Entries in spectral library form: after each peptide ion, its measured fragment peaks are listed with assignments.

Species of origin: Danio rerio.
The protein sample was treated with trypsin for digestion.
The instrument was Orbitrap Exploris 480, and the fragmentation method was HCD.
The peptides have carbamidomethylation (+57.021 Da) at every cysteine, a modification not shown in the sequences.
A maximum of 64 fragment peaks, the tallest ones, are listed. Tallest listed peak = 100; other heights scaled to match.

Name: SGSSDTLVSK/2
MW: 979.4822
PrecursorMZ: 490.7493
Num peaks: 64
110.07 6
117.07 19 a(2)
129.07 3
129.10 32 y(1)-H2O
130.09 10 y(1)-NH3
136.08 3
145.06 30 b(2)
147.08 4 internal SS-CO
147.11 35 y(1)
157.06 3 internal SS-H2O
159.11 3
175.07 4 internal SS
175.12 5
185.17 24 internal LV-CO
186.09 4
197.10 3
204.10 3 a(3)
208.07 3
213.16 38 internal LV
214.08 5 b(3)-H2O
215.14 3
216.14 3 y(2)-H2O
225.10 13
232.09 5 b(3)
234.15 22 y(2)
251.10 5
260.14 10
272.09 3
278.15 100
288.20 4
296.14 3
304.11 3 internal SDT
333.21 10 y(3)
344.20 3
366.20 4 y(7)-H2O 2+
377.22 13
400.71 4
402.98 2
409.72 4 y(8)-H2O 2+
417.20 3 internal SDTL
421.00 3
429.23 3
433.23 3
434.71 2
438.23 7 y(9)-H2O 2+
446.30 5 y(4)
447.25 4
473.25 3
481.75 5 parent-H2O 2+
486.22 3
504.23 4
516.27 3
547.35 14 y(5)
588.30 3
603.29 2
630.27 3 b(7)-H2O
662.37 18 y(6)
685.40 7
687.35 3
693.29 3
749.40 23 y(7)
756.44 18
836.44 19 y(8)
893.46 10 y(9)
Match confidence: almost certain